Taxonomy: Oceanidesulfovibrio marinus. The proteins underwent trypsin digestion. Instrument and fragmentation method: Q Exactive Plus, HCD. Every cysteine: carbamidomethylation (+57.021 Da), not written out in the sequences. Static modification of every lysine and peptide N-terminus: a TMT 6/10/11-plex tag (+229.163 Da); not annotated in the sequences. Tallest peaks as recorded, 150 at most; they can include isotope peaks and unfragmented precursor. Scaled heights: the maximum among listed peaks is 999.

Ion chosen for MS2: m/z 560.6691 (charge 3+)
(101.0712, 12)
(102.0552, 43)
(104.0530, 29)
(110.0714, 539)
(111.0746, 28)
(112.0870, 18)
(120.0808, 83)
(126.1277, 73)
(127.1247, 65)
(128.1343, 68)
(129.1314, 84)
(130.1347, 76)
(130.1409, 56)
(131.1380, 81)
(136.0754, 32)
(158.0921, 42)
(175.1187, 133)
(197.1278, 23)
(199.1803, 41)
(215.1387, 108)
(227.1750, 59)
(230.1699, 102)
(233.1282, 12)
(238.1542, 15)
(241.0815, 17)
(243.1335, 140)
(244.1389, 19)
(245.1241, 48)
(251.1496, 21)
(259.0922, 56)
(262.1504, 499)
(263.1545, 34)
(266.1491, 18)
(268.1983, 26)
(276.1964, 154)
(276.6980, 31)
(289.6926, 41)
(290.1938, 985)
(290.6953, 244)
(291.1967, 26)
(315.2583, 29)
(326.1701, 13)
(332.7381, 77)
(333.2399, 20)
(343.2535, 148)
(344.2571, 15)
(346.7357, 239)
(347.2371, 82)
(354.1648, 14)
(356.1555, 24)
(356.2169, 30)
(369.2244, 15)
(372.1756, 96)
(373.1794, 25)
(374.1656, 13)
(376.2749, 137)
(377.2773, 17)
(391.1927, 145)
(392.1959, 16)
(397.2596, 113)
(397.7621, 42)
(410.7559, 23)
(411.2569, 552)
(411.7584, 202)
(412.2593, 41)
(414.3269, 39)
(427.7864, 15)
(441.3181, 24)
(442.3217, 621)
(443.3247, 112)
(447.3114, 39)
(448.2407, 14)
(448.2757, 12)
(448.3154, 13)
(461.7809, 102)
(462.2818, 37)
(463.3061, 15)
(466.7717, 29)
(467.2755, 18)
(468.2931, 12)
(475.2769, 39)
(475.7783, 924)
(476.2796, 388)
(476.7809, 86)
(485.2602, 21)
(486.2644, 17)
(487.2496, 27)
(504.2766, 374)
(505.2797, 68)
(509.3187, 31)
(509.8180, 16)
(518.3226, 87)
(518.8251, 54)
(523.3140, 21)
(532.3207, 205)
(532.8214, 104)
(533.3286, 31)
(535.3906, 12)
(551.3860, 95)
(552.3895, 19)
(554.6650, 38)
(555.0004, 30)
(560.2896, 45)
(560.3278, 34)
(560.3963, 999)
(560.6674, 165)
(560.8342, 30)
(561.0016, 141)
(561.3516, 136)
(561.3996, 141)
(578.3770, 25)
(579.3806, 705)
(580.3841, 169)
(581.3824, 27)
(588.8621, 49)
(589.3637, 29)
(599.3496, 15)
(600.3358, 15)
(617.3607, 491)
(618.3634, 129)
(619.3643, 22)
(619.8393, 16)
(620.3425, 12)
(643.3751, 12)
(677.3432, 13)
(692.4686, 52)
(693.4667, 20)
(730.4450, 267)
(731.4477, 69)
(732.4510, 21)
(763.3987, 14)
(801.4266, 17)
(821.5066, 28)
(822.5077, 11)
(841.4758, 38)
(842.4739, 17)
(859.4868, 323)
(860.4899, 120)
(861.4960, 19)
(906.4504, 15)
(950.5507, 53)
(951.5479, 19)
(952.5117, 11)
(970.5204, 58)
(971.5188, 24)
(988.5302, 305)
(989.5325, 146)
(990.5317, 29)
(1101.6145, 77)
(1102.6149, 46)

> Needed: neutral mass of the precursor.
Taking the proton mass 1.00728 off the m/z and then multiplying by 3 gives 1678.985 Da.

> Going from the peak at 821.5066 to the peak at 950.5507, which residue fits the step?
The interval measures 129.0441 and matches glutamate (E), residue mass 129.0426.

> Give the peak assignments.
175.1187 y1 +R, 262.1504 y2 +S, 391.1927 y3 +E, 504.2766 y4 +L, 617.3607 y5 +L, 730.4450 y6 +I, 859.4868 y7 +E, 988.5302 y8 +E, 1101.6145 y9 +L, 619.8393 y10++ +H, 343.2535 b1 +L, 442.3217 b2 +V, 579.3806 b3 +H, 290.1938 b3++, 692.4686 b4 +L, 346.7357 b4++, 821.5066 b5 +E, 411.2569 b5++, 950.5507 b6 +E, 475.7783 b6++, 532.3207 b7++ +I, 588.8621 b8++ +L, 158.0921 y1-NH3, 244.1389 y2-H2O, 245.1241 y2-NH3, 373.1794 y3-H2O, 374.1656 y3-NH3, 486.2644 y4-H2O, 487.2496 y4-NH3, 599.3496 y5-H2O, 600.3358 y5-NH3, 841.4758 y7-H2O, 970.5204 y8-H2O, 466.7717 b6-H2O++, 523.3140 b7-H2O++, 315.2583 a1, 414.3269 a2, 551.3860 a3, 554.6650 parent-H2O+++, 560.6674 parent+++, 199.1803 int IL-CO, 215.1387 int LE-CO, 227.1750 int IL, 241.0815 int EE-H2O, 243.1335 int LE, 251.1496 int HL, 259.0922 int EE, 354.1648 int LEE-H2O, 356.2169 int EIL, 372.1756 int LEE, 485.2602 int LEEI, 102.0552 immonium E, 110.0714 immonium H, 112.0870 immonium R-NH3, 230.1699 cleaved tag, 126.1277 tag reporter, 127.1247 tag reporter, 128.1343 tag reporter, 129.1314 tag reporter, 130.1347 tag reporter, 130.1409 tag reporter, 131.1380 tag reporter, 111.0746 immonium H isotope, 263.1545 y2 isotope, 290.6953 b3++ isotope, 291.1967 b3++ 2nd isotope, 344.2571 b1 isotope, 347.2371 b4++ isotope, 392.1959 y3 isotope, 411.7584 b5++ isotope, 412.2593 b5++ 2nd isotope, 443.3247 b2 isotope, 467.2755 b6-H2O++ isotope, 476.2796 b6++ isotope, 476.7809 b6++ 2nd isotope, 505.2797 y4 isotope, 532.8214 b7++ isotope, 552.3895 a3 isotope, 555.0004 parent-H2O+++ isotope, 561.0016 parent+++ isotope, 580.3841 b3 isotope, 581.3824 b3 2nd isotope, 589.3637 b8++ isotope, 618.3634 y5 isotope, 619.3643 y5 2nd isotope, 620.3425 y10++ isotope, 693.4667 b4 isotope, 731.4477 y6 isotope, 732.4510 y6 2nd isotope, 822.5077 b5 isotope, 842.4739 y7-H2O isotope, 860.4899 y7 isotope, 861.4960 y7 2nd isotope, 951.5479 b6 isotope, 971.5188 y8-H2O isotope, 989.5325 y8 isotope, 990.5317 y8 2nd isotope, 1102.6149 y9 isotope

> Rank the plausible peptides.
LVHLEEILLESR
Certainty: near certain, 99%

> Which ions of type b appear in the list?
b1, b2, b3, b4, b5, b6, b7 and b8.

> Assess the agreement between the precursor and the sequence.
Taking 560.6680 as the calculated m/z, the error equals +2.0 ppm.